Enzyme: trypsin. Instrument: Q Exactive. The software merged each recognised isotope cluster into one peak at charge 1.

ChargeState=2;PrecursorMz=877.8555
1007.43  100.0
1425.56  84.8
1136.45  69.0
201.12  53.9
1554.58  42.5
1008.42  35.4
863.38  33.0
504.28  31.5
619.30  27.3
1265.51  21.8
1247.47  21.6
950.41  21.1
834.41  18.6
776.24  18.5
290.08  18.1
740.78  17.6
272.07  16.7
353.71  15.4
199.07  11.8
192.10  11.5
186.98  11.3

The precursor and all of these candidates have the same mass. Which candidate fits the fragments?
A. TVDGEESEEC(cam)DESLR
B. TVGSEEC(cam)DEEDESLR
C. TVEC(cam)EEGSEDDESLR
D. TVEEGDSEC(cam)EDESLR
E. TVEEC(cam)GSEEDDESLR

Select C (TVEC(cam)EEGSEDDESLR). Series b and y, matched ions: 4 for A, 4 for B, 10 for C, 5 for D and 7 for E.

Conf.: 99%
Fragment assignments: b2 = 201.12, int EC(cam)-H2O = 272.07, int EC(cam) = 290.08, y4 = 504.28, y5 = 619.30, y7 = 863.38, y8 = 950.41, y9 = 1007.43, y10 = 1136.45, y11 = 1265.51, y12 = 1425.56, y13 = 1554.58